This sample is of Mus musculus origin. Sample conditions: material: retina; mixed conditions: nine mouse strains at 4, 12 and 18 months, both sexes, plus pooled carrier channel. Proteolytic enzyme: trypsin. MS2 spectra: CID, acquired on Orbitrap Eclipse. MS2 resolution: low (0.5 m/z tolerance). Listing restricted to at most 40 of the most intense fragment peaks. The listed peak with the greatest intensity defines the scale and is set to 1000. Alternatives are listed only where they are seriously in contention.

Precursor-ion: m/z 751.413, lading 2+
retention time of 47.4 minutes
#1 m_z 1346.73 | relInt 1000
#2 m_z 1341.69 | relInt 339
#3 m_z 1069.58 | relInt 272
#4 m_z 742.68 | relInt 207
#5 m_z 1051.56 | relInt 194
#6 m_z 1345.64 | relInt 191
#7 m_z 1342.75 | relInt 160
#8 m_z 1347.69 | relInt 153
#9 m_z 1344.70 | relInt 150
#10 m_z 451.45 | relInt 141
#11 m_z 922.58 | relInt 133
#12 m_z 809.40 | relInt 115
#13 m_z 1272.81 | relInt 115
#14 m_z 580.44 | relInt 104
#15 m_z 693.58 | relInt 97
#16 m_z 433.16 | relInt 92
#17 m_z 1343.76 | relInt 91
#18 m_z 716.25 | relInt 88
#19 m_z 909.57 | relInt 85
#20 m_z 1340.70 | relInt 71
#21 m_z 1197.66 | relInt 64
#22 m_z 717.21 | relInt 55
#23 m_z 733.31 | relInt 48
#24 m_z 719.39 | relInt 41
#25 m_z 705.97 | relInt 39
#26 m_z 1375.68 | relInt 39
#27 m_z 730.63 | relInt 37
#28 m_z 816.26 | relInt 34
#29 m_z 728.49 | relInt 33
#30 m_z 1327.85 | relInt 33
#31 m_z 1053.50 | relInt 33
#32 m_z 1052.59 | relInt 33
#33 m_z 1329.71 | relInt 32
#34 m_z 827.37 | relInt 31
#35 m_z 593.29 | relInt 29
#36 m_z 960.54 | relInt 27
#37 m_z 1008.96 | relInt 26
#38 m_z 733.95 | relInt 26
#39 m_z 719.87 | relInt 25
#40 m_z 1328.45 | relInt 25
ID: (+304.21)-QC(+57.02)SELEK(+304.21)
Certainty: very strong
Molecular formula: C51[13C]14H110N12[15N]4O21S
Theoretical neutral mass: 1500.8103 Da
Explained intensity: 33%
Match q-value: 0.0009
Species: Mus musculus
Measured neutral mass: 1500.811 Da
Stretches of unproven order: S3-E4
Fragment matches: 433.16 is b1 | 451.45 is y1 | 580.44 is y2 | 593.29 is b2 | 693.58 is y3 | 742.68 is parent-H2O++ | 809.40 is b4 | 909.57 is y5 | 922.58 is b5 | 1051.56 is b6 | 1069.58 is y6